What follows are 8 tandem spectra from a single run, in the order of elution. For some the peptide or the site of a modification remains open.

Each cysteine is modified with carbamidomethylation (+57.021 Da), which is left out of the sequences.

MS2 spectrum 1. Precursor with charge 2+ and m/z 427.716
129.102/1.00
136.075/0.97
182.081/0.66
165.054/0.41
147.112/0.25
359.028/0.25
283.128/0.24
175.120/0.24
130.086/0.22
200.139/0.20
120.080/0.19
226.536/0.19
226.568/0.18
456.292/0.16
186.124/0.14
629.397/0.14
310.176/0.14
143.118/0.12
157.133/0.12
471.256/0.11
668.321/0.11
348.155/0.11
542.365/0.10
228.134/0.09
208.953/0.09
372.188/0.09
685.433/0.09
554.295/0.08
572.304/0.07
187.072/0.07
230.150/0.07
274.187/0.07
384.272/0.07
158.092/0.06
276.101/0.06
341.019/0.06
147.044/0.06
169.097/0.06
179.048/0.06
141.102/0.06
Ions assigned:
182.081 y(1)
283.128 y(2)
186.124 b(2)
372.188 b(4)
471.256 b(5)
572.304 b(6)
169.097 b(2)-NH3
554.295 b(6)-H2O
136.075 immonium Y
ID: GKGEVTTY
Match confidence: almost certain
Chemical formula: C37H59N9O14; Theoretical neutral mass: 853.4181 Da; Bonds covered: 5 of 7; Measured neutral mass: 853.417 Da; Order taken from the database: G1-K2, G3-E4

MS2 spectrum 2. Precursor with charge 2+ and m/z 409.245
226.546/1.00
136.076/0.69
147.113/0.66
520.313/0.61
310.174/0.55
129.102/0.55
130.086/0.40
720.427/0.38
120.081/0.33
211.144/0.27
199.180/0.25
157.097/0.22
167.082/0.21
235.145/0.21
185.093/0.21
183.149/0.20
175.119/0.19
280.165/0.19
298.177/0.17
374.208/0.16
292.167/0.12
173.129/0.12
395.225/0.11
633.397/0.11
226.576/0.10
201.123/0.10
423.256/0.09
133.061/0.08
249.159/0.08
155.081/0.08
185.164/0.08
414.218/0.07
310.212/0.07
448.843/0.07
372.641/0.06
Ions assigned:
147.113 y(1)
310.174 y(2)
423.256 y(3)
520.313 y(4)
633.397 y(5)
720.427 y(6)
185.093 b(2)
298.177 b(3)
395.225 b(4)
129.102 y(1)-H2O
130.086 y(1)-NH3
292.167 y(2)-H2O
167.082 b(2)-H2O
280.165 b(3)-H2O
157.097 a(2)
173.129 internal-SL-CO
183.149 internal-LP-CO
201.123 internal-SL
211.144 internal-LP
374.208 internal-PLY
136.076 immonium Y
ID: PSLPLYK
Match confidence: almost certain
Chemical formula: C40H64N8O10; Theoretical neutral mass: 816.4745 Da; Bonds covered: 6 of 6; Measured neutral mass: 816.475 Da; Order taken from the database: none

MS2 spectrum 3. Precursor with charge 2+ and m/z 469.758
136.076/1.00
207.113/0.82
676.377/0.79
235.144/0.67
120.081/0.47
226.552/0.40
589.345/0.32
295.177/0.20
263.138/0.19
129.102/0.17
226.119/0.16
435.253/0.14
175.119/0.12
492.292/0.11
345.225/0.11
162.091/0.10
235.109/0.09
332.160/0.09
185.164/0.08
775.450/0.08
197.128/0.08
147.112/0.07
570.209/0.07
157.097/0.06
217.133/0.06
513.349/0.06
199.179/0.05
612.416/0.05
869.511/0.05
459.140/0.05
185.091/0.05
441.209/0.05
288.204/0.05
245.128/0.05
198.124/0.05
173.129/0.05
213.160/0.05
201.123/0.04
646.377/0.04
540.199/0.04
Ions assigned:
175.119 y(1)
345.225 y(3)
492.292 y(4)
589.345 y(5)
295.177 y(5)++
676.377 y(6)
775.450 y(7)
263.138 b(2)
245.128 b(2)-H2O
332.160 b(3)-H2O
235.144 a(2)
157.097 internal-SP-CO
185.091 internal-SP
120.081 immonium F
136.076 immonium Y
ID: YVSPFIGR
Match confidence: almost certain
Chemical formula: C45H67N11O11; Theoretical neutral mass: 937.5022 Da; Bonds covered: 6 of 7; Measured neutral mass: 937.501 Da; Order taken from the database: I6-G7

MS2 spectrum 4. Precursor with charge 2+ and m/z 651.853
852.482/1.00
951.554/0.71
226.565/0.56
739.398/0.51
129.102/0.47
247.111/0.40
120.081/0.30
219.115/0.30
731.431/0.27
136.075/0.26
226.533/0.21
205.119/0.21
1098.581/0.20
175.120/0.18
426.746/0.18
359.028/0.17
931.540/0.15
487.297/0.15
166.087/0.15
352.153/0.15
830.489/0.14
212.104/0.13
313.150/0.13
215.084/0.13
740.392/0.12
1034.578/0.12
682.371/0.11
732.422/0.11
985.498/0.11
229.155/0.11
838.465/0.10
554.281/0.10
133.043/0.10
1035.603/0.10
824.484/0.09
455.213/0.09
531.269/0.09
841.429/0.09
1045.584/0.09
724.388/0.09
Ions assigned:
205.119 y(2)
352.153 y(3)
739.398 b(7)
852.482 b(8)
426.746 b(8)++
951.554 b(9)
1098.581 b(10)
841.429 y(8)-CH4SO
824.484 a(8)
455.213 internal-PEDI
554.281 internal-PEDIV
ID: IGVKPEDIVM[+15.9949]VS
Match confidence: more likely than not
Measured neutral mass: 1301.691 Da

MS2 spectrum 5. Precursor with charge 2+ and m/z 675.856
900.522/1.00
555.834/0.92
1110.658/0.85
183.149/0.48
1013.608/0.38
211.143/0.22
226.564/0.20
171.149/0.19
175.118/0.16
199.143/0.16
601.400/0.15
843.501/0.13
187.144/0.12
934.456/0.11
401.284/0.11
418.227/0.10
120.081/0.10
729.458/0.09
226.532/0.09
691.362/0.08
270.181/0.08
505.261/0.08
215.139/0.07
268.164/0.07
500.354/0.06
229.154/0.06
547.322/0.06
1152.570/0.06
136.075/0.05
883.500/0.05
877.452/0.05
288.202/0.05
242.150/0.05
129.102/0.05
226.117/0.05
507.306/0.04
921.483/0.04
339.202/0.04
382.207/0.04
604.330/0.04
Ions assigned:
418.227 y(4)
505.261 y(5)
604.330 y(6)
691.362 y(7)
877.452 y(8)
934.456 y(9)
1152.570 y(11)
199.143 b(2)
270.181 b(3)
129.102 y(1)-H2O
171.149 a(2)
120.081 immonium F
ID: VVAFGWSVSPSSK
Match confidence: almost certain
Chemical formula: C63H95N15O18; Theoretical neutral mass: 1349.6980 Da; Bonds covered: 8 of 12; Measured neutral mass: 1349.697 Da; Order taken from the database: P10-K13

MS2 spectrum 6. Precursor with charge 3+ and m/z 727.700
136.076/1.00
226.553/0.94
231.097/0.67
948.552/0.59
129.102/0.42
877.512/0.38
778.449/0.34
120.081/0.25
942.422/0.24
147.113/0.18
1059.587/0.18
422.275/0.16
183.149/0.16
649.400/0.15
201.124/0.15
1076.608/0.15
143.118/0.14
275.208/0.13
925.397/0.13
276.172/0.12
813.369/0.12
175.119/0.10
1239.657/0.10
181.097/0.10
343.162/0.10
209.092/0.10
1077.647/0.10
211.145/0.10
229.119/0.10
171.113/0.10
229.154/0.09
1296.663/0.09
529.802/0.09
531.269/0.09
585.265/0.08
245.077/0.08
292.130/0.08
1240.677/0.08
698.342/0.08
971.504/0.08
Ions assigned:
147.113 y(1)
275.208 y(2)
422.275 y(3)
649.400 y(5)
778.449 y(6)
877.512 y(7)
948.552 y(8)
1076.608 y(9)
1239.657 y(10)
229.119 b(2)
343.162 b(3)
585.265 b(5)
698.342 b(6)
813.369 b(7)
942.422 b(8)
129.102 y(1)-H2O
1059.587 y(9)-NH3
529.802 y(9)-H2O++
925.397 b(8)-NH3
201.124 a(2)
143.118 internal-AV-CO
171.113 internal-AV
245.077 internal-DE
276.172 internal-FK
292.130 internal-YQ
120.081 immonium F
136.076 immonium Y
ID: LN[+0.9840]NNQLDEYQAVENIFKK
Match confidence: highly likely
Chemical formula: C96H149N25O33; Theoretical neutral mass: 2180.0750 Da; Bonds covered: 14 of 17; Measured neutral mass: 2180.078 Da; Order taken from the database: L1-N2, N4-Q5, N14-I15

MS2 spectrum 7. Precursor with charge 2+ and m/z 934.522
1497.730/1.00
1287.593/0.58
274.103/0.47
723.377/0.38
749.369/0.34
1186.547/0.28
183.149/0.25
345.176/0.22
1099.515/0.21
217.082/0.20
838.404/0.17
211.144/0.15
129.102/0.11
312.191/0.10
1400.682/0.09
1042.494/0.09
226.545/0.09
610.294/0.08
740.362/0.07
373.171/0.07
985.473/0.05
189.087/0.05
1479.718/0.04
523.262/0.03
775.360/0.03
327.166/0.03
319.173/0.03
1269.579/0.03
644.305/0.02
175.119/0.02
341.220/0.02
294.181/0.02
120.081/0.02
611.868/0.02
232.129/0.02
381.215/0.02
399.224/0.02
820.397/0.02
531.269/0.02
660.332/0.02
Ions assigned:
232.129 y(2)
341.220 b(3)
611.868 b(11)++
ID: LLNIKPILTTDVEGEVN
Match confidence: less likely
Measured neutral mass: 1867.029 Da

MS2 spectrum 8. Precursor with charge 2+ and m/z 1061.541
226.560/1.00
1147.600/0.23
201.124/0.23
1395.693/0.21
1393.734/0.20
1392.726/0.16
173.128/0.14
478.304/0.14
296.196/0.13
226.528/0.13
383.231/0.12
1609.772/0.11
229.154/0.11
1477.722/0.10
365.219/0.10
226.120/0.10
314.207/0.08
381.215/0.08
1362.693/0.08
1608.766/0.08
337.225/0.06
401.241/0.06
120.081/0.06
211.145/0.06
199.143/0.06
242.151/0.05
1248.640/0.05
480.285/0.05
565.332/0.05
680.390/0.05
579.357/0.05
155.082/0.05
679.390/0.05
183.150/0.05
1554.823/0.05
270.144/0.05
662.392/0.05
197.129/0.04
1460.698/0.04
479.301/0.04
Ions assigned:
1147.600 y(9)
1248.640 y(10)
1362.693 y(11)
1477.722 y(12)
1608.766 y(13)
201.124 b(2)
314.207 b(3)
401.241 b(4)
1460.698 y(12)-NH3
296.196 b(3)-H2O
383.231 b(4)-H2O
173.128 a(2)
1609.772 y(13) M+1
ID: SILSLMDNTPEEIRYLLD
Match confidence: almost certain
Chemical formula: C93H152N22O32S; Theoretical neutral mass: 2121.0664 Da; Bonds covered: 8 of 17; Measured neutral mass: 2121.067 Da; Order taken from the database: S1-I2, P10-D18

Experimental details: The biological material was derived from Fervidobacterium changbaicum. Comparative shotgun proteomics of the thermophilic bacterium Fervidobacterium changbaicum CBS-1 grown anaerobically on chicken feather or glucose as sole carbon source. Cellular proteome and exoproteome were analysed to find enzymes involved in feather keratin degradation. The sample: strain: CBS-1; genome: CP026721. Protein cleavage by trypsin. MS instrument: Orbitrap Exploris 480.